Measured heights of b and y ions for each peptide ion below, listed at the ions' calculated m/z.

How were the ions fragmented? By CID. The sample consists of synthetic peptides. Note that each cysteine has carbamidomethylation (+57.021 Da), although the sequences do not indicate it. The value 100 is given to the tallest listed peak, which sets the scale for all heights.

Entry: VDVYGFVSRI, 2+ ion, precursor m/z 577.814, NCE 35
215.103  7 (b_2)
288.203  12 (y_2)
314.171  17 (b_3)
375.235  24 (y_3)
421.232  2 (y_7++)
470.766  16 (y_8++)
474.303  28 (y_4)
477.234  14 (b_4)
512.267  100 (b_9++)
528.280  5 (y_9++)
534.256  10 (b_5)
621.372  20 (y_5)
678.393  60 (y_6)
681.324  15 (b_6)
780.393  15 (b_7)
841.457  45 (y_7)
867.425  8 (b_8)
940.525  16 (y_8)
1023.526  15 (b_9)
1055.552  2 (y_9)

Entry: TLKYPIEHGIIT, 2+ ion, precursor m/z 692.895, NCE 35
215.139  2 (b_2)
233.150  2 (y_2)
343.234  5 (b_3)
491.771  2 (b_8++)
506.297  27 (b_4)
520.282  13 (b_9++)
540.314  9 (y_5)
576.824  53 (b_10++)
585.830  30 (y_10++)
633.366  100 (b_11++)
642.372  2 (y_11++)
669.357  3 (y_6)
716.434  4 (b_6)
782.441  2 (y_7)
845.477  5 (b_7)
879.493  44 (y_8)
982.536  7 (b_8)
1039.557  2 (b_9)
1042.557  34 (y_9)
1152.641  10 (b_10)
1170.652  8 (y_10)

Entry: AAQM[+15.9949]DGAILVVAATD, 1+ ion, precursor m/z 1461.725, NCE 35
533.202  2 (b_5)
661.261  4 (b_7)
688.388  2 (y_7)
774.345  19 (b_8)
801.472  2 (y_8)
887.429  33 (b_9)
929.530  3 (y_10)
986.498  75 (b_10)
1044.557  2 (y_11)
1085.566  100 (b_11)
1156.603  80 (b_12)
1191.593  3 (y_12)
1227.640  94 (b_13)
1319.651  5 (y_13)
1328.688  85 (b_14)

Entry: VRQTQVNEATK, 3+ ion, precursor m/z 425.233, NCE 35
147.113  2 (y_1)
243.145  8 (b_4++)
248.160  5 (y_2)
256.177  5 (b_2)
281.645  14 (y_5++)
307.174  81 (b_5++)
319.198  10 (y_3)
331.179  28 (y_6++)
356.709  60 (b_6++)
384.235  7 (b_3)
395.209  6 (y_7++)
413.730  100 (b_7++)
445.733  2 (y_8++)
448.240  18 (y_4)
478.251  6 (b_8++)
485.283  10 (b_4)
509.762  2 (y_9++)
513.770  9 (b_9++)
562.283  98 (y_5)
564.294  15 (b_10++)
587.812  4 (y_10++)
613.342  37 (b_5)
661.352  78 (y_6)
712.410  7 (b_6)
789.410  3 (y_7)

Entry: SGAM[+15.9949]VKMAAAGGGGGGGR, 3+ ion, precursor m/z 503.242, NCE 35
175.119  3 (y_1)
216.098  2 (b_3)
230.617  2 (y_6++)
232.140  1 (y_2)
259.128  9 (y_7++)
287.638  16 (y_8++)
289.162  7 (y_3)
323.157  23 (y_9++)
346.183  24 (y_4)
358.675  9 (y_10++)
361.172  3 (b_7++)
363.133  6 (b_4)
394.194  3 (y_11++)
396.691  6 (b_8++)
403.205  41 (y_5)
432.209  23 (b_9++)
460.226  69 (y_6)
462.202  28 (b_5)
467.728  75 (b_10++)
496.239  43 (b_11++)
517.248  71 (y_7)
523.762  3 (y_13++)
524.749  39 (b_12++)
553.260  25 (b_13++)
573.296  9 (y_14++)
574.269  100 (y_8)
581.771  28 (b_14++)
590.297  5 (b_6)
610.282  14 (b_15++)
638.792  6 (b_16++)
645.306  18 (y_9)
646.814  8 (y_15++)
667.303  6 (b_17++)
682.332  5 (y_16++)
710.843  1 (y_17++)
716.343  13 (y_10)
721.337  3 (b_7)
792.374  8 (b_8)
863.411  20 (b_9)
918.421  7 (y_12)
934.448  13 (b_10)
991.470  5 (b_11)
1048.491  1 (b_12)